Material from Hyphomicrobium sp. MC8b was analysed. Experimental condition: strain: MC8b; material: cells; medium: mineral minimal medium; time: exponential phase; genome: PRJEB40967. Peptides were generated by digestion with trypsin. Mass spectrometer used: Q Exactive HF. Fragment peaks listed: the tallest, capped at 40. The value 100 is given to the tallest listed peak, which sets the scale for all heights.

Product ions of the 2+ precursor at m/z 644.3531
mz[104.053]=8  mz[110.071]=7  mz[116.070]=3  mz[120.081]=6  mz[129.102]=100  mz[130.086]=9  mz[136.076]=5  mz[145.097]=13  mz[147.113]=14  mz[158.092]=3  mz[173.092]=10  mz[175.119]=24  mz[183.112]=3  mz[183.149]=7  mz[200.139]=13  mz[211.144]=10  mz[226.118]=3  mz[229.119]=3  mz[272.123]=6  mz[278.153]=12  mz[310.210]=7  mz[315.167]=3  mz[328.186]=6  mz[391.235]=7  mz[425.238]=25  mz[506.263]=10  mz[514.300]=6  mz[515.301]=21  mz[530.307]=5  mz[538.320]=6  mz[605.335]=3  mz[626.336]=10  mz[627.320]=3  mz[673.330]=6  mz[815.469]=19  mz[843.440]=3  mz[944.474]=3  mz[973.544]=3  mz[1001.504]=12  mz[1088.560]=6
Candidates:
- AKDGTPLVDIMK	0.99
Mods: none
Elemental formula: C56H98N14O18S
Calculated monoisotopic mass: 1286.6904 Da
Precursor mass error: +0.9 ppm
Explained intensity: 60%
Backbone bonds with an ion: 8 of 11
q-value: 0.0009
Observed mass: 1286.692 Da
Assigned peaks:
mz[104.053]=8(imm. M)  mz[110.071]=7(none)  mz[116.070]=3(none)  mz[120.081]=6(none)  mz[129.102]=100(y(1)-H2O+)  mz[130.086]=9(y(1)-NH3+)  mz[136.076]=5(none)  mz[145.097]=13(none)  mz[147.113]=14(y(1)+)  mz[158.092]=3(none)  mz[173.092]=10(none)  mz[175.119]=24(none)  mz[183.112]=3(b(2)-NH3+)  mz[183.149]=7(none)  mz[200.139]=13(b(2)+)  mz[211.144]=10(none)  mz[226.118]=3(none)  mz[229.119]=3(none)  mz[272.123]=6(none)  mz[278.153]=12(y(2)+)  mz[310.210]=7(int. PLV)  mz[315.167]=3(b(3)+)  mz[328.186]=6(int. LVD)  mz[391.235]=7(y(3)+)  mz[425.238]=25(int. PLVD)  mz[506.263]=10(y(4)+)  mz[514.300]=6(none)  mz[515.301]=21(none)  mz[530.307]=5(none)  mz[538.320]=6(int. PLVDI)  mz[605.335]=3(y(5)+)  mz[626.336]=10(none)  mz[627.320]=3(none)  mz[673.330]=6(none)  mz[815.469]=19(y(7)+)  mz[843.440]=3(none)  mz[944.474]=3(none)  mz[973.544]=3(y(9)+)  mz[1001.504]=12(none)  mz[1088.560]=6(y(10)+)